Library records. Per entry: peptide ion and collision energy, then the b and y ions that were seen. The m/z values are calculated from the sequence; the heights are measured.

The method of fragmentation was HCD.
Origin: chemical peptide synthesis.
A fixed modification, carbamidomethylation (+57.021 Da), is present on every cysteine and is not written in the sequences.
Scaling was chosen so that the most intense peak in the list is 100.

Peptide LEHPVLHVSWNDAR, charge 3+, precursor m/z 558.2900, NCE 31
- mass=175.12;height=100 y1
- mass=246.16;height=50 y2
- mass=243.13;height=43 b2
- mass=748.34;height=37 y6
- mass=361.18;height=34 y3
- mass=413.73;height=31 b7^2
- mass=647.34;height=23 y11^2
- mass=689.40;height=18 b6
- mass=380.19;height=17 b3
- mass=847.41;height=17 y7
- mass=714.36;height=15 b12^2
- mass=661.31;height=12 y5
- mass=475.23;height=12 y4
- mass=826.46;height=11 b7
- mass=181.10;height=10 y3^2
- mass=715.87;height=7 y12^2
- mass=506.78;height=7 b9^2
- mass=598.81;height=6 y10^2
- mass=1097.55;height=6 y9
- mass=984.46;height=5 y8
- mass=492.74;height=5 y8^2
- mass=463.27;height=5 b8^2
- mass=477.25;height=1 b4
- mass=288.66;height=1 b5^2
- mass=1198.64;height=1 b10

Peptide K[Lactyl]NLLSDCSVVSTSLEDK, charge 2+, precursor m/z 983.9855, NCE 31
- mass=315.17;height=100 b2
- mass=428.25;height=81 b3
- mass=779.38;height=46 y7
- mass=147.11;height=25 y1
- mass=262.14;height=18 y2
- mass=878.45;height=16 y8
- mass=541.33;height=15 b4
- mass=391.18;height=12 y3
- mass=1064.55;height=11 y10
- mass=743.39;height=10 b6
- mass=692.35;height=8 y6
- mass=826.91;height=4 y15^2
- mass=591.30;height=4 y5
- mass=1376.67;height=3 b12
- mass=883.93;height=3 y16^2
- mass=977.51;height=3 y9
- mass=853.42;height=2 b15^2
- mass=1705.83;height=2 b15
- mass=910.93;height=1 b16^2
- mass=495.73;height=1 b8^2
- mass=990.46;height=1 b8

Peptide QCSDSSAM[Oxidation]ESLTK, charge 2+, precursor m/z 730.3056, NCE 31
- mass=448.28;height=100 y4
- mass=248.16;height=91 y2
- mass=969.46;height=70 y9
- mass=1171.51;height=69 y11
- mass=147.11;height=55 y1
- mass=795.39;height=42 y7
- mass=882.42;height=35 y8
- mass=724.35;height=33 y6
- mass=361.24;height=27 y3
- mass=577.32;height=26 y5
- mass=398.20;height=13 y7^2
- mass=1084.48;height=11 y10
- mass=441.72;height=9 y8^2
- mass=485.23;height=7 y9^2
- mass=376.13;height=5 b3
- mass=666.28;height=2 y12^2

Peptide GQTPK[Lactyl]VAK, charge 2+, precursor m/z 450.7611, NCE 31
- mass=614.39;height=100 y5
- mass=186.09;height=73 b2
- mass=715.43;height=65 y6
- mass=147.11;height=20 y1
- mass=307.70;height=18 y5^2
- mass=317.22;height=16 y3
- mass=287.14;height=15 b3
- mass=218.15;height=14 y2
- mass=517.33;height=10 y4
- mass=358.22;height=7 y6^2
- mass=683.37;height=1 b6
- mass=384.19;height=1 b4
- mass=422.25;height=1 y7^2
- mass=754.41;height=1 b7

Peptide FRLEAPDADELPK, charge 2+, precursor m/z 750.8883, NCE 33
- mass=244.17;height=100 y2
- mass=1144.53;height=70 b10
- mass=1257.61;height=48 b11
- mass=1015.48;height=40 b9
- mass=829.42;height=21 b7
- mass=147.11;height=17 y1
- mass=617.34;height=11 b5
- mass=357.25;height=9 y3
- mass=546.30;height=7 b4
- mass=486.29;height=6 y4
- mass=900.46;height=5 b8
- mass=508.25;height=4 b9^2
- mass=672.36;height=4 y6
- mass=572.77;height=3 b10^2
- mass=884.44;height=3 y8
- mass=304.18;height=3 b2
- mass=955.47;height=3 y9
- mass=1197.60;height=2 y11
- mass=1084.52;height=2 y10
- mass=450.73;height=2 b8^2
- mass=601.32;height=2 y5
- mass=415.21;height=1 b7^2
- mass=787.38;height=1 y7
- mass=417.26;height=1 b3

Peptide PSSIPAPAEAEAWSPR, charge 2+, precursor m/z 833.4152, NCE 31
- mass=1281.62;height=100 y12
- mass=272.12;height=41 b3
- mass=1113.53;height=20 y10
- mass=557.27;height=17 y10^2
- mass=385.21;height=14 b4
- mass=185.09;height=11 b2
- mass=816.40;height=9 y7
- mass=1184.57;height=6 y11
- mass=175.12;height=6 y1
- mass=616.32;height=6 y5
- mass=272.17;height=6 y2
- mass=641.31;height=4 y12^2
- mass=745.36;height=4 y6
- mass=359.20;height=3 y3
- mass=553.30;height=3 b6
- mass=1050.51;height=3 b11
- mass=482.26;height=2 b5
- mass=545.28;height=2 y4
- mass=1394.71;height=1 y13
- mass=1481.74;height=1 y14
- mass=1016.48;height=1 y9
- mass=945.44;height=1 y8
- mass=697.86;height=1 y13^2
- mass=1307.63;height=1 b13
- mass=850.43;height=1 b9
- mass=721.39;height=1 b8
- mass=1568.77;height=1 y15
- mass=650.35;height=1 b7

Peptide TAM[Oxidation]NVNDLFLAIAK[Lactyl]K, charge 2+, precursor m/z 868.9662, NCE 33
- mass=418.27;height=100 y3
- mass=1204.69;height=93 y10
- mass=347.23;height=78 y2
- mass=602.39;height=51 y5
- mass=531.35;height=47 y4
- mass=862.54;height=41 y7
- mass=715.47;height=40 y6
- mass=147.11;height=39 y1
- mass=173.09;height=26 b2
- mass=533.24;height=24 b5
- mass=434.17;height=24 b4
- mass=320.13;height=24 b3
- mass=975.62;height=22 y8
- mass=1417.80;height=21 y12
- mass=1090.65;height=20 y9
- mass=1303.76;height=14 y11
- mass=875.39;height=6 b8

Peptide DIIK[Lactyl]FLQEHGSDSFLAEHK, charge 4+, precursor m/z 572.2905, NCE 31
- mass=872.92;height=100 y15^2
- mass=229.12;height=96 b2
- mass=484.25;height=60 y4
- mass=284.17;height=51 y2
- mass=597.34;height=38 y5
- mass=799.38;height=26 y14^2
- mass=413.21;height=25 y3
- mass=742.84;height=24 y13^2
- mass=648.99;height=23 y16^3
- mass=686.68;height=17 y17^3
- mass=1090.52;height=17 y10
- mass=614.29;height=16 y11^2
- mass=299.17;height=16 y5^2
- mass=831.44;height=14 y7
- mass=342.20;height=14 b3
- mass=1227.58;height=13 y11
- mass=972.98;height=13 y16^2
- mass=147.11;height=12 y1
- mass=542.32;height=11 b4
- mass=678.81;height=11 y12^2
- mass=582.28;height=9 y15^3
- mass=1033.49;height=7 y9
- mass=627.33;height=4 b10^2
- mass=946.46;height=4 y8
- mass=744.40;height=3 y6
- mass=207.11;height=2 y3^2
- mass=142.59;height=2 y2^2
- mass=533.26;height=2 y14^3
- mass=930.53;height=2 b7
- mass=242.63;height=2 y4^2
- mass=473.74;height=1 y8^2
- mass=1356.62;height=1 y12
- mass=416.22;height=1 y7^2
- mass=517.25;height=1 y9^2
- mass=625.32;height=1 b16^3
- mass=316.16;height=1 y8^3

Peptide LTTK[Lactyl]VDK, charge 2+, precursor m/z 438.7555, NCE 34
- mass=662.37;height=100 y5
- mass=763.42;height=90 y6
- mass=361.21;height=45 y3
- mass=561.32;height=38 y4
- mass=147.11;height=32 y1
- mass=262.14;height=30 y2
- mass=215.14;height=19 b2
- mass=331.69;height=3 y5^2
- mass=281.17;height=2 y4^2

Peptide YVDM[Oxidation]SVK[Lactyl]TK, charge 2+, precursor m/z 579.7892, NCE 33
- mass=896.44;height=100 y7
- mass=448.28;height=35 y3
- mass=634.38;height=32 y5
- mass=263.14;height=24 b2
- mass=781.41;height=19 y6
- mass=995.51;height=15 y8
- mass=248.16;height=12 y2
- mass=547.34;height=12 y4
- mass=378.17;height=11 b3
- mass=147.11;height=6 y1
- mass=448.72;height=3 y7^2
- mass=498.26;height=3 y8^2
- mass=391.21;height=2 y6^2
- mass=525.20;height=1 b4
- mass=612.23;height=1 b5
- mass=711.30;height=1 b6
- mass=274.18;height=1 y4^2